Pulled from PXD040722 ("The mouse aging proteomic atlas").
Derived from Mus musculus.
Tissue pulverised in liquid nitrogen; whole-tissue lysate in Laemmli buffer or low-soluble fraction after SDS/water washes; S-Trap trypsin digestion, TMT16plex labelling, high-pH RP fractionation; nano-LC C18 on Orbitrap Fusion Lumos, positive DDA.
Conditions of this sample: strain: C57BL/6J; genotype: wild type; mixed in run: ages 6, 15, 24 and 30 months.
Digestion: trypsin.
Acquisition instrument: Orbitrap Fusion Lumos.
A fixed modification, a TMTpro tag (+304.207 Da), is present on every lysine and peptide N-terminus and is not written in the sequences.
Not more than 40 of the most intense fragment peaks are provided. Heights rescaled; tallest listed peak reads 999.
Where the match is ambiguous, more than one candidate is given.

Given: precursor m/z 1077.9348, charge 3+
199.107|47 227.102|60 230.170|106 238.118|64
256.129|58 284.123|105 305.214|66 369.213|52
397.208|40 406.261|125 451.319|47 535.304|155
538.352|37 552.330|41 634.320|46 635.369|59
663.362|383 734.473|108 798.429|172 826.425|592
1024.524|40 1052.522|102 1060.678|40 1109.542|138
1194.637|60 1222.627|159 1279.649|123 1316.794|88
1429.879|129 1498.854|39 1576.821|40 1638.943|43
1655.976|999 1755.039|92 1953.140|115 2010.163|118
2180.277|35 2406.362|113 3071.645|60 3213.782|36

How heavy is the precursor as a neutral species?
Taking the proton mass 1.00728 off the m/z and then multiplying by 3 gives 3230.783 Da.

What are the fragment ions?
1655.976 (y13), 826.425 (b4), 663.362 (b3), 798.429 (a4), 1222.627 (b8), 535.304 (b2), 1109.542 (b7), 1429.879 (y11), 406.261 (b1), 1279.649 (b9), 2010.163 (y17), 1953.140 (y16), 2406.362 (y21), 734.473 (y4), 284.123 (internal PEG), 1052.522 (b6), 1755.039 (y14), 1316.794 (y10), 305.214 (whole tag), 238.118 (internal GPT-H2O), 1194.637 (a8), 227.102 (internal PE), 635.369 (a3), 256.129 (internal GPT), 369.213 (internal LGPT), 451.319 (y1), 199.107 (internal PT), 1638.943 (y13-NH3), 1576.821 (b12), 1024.524 (a6), 397.208 (internal PEGL), 1060.678 (y7), 538.352 (y2), 2180.277 (y19)

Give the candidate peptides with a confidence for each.
TEQYPEGLGPTVPELGAQGIRPVSK
Estimated confidence: 0.99